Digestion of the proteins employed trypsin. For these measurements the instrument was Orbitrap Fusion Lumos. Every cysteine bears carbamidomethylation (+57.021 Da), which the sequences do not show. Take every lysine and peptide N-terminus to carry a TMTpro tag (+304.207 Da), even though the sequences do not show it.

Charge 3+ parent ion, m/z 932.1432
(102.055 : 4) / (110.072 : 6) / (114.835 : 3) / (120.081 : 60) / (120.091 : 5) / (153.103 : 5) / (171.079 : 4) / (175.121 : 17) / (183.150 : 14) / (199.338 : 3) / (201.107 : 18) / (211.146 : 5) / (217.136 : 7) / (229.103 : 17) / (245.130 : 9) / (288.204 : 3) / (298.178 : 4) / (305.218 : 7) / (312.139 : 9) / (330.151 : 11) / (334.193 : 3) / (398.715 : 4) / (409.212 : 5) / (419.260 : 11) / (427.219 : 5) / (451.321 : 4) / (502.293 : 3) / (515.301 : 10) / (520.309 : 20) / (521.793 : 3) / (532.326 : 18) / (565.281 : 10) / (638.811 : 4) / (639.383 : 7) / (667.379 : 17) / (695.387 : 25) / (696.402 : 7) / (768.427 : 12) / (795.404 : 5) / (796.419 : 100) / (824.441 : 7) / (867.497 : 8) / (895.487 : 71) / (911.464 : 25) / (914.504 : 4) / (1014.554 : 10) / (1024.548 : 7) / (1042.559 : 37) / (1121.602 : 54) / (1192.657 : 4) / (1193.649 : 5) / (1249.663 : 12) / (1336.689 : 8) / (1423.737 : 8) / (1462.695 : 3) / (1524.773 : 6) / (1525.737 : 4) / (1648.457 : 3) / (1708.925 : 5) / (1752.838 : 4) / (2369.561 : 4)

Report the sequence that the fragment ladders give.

For precursor m/z 932.1432 and charge 3+: neutral mass 2793.408 Da.

From the C-terminus, the y series, with water plus one proton (19.018) as its origin:
y1 175.121: +156.103 = R
y2 288.204: +113.083 = L/I
y4 532.326: +244.122 = tentatively F + P, or L/I + M, order unknown
y5 695.387: +163.061 = Y
y6 824.441: +129.054 = E
y7 911.464: +87.023 = S
y8 1024.548: +113.084 = L/I
y9 1121.602: +97.054 = P
y? 1249.663: +128.061 = tentatively Q, or A + G, order unknown
y? 1336.689: +87.026 = S
y? 1423.737: +87.048 = S
y? 1524.773: +101.036 = T
Mass difference, last y ion to MH+: 1269.64 = a gap, left open

b ions, from the N-terminus, starting at a proton (1.007):
b1 419.260: +418.253 = N with the terminal +304.21
b2 520.309: +101.049 = T
b3 667.379: +147.070 = F
b4 796.419: +129.040 = E
b5 895.487: +99.068 = V
b6 1042.559: +147.072 = F

From b 1042.559, y 1524.773 and the neutral mass: 228.09 = tentatively M + P, or N + N, order unknown

Reading, N- to C-terminus: NTFEVF[228.09 Da]TSS[128.061 Da]PLSEY[244.122 Da]LR (unresolved stretches are given as masses). L = Leu or Ile.

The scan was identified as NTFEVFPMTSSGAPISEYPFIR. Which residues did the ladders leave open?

228.09: PM, 228.093 by calculation
128.061: GA, 128.059 by calculation
244.122: PF, 244.121 by calculation
Calculated mass 2793.401 Da; observed 2793.408 Da.

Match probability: 0.99
Ion assignments: 102.06 immonium E; 120.08 immonium F; 175.12 y(1); 183.15 PI-CO internal; 201.11 PM-CO internal; 211.15 PI internal; 217.14 FP-CO internal; 229.10 PM internal; 245.13 FP internal; 288.20 y(2); 298.18 PIS internal; 305.22 cleaved tag; 312.14 PMT-H2O internal; 330.15 PMT internal; 419.26 b(1); 427.22 PISE internal; 502.29 b(2)-H2O; 515.30 y(4)-NH3; 520.31 b(2); 532.33 y(4); 639.38 a(3); 667.38 b(3); 695.39 y(5); 768.43 a(4); 796.42 b(4); 824.44 y(6); 867.50 a(5); 895.49 b(5); 911.46 y(7); 1024.55 y(8); 1042.56 b(6); 1121.60 y(9); 1249.66 y(11); 1336.69 y(12); 1423.74 y(13); 1524.77 y(14)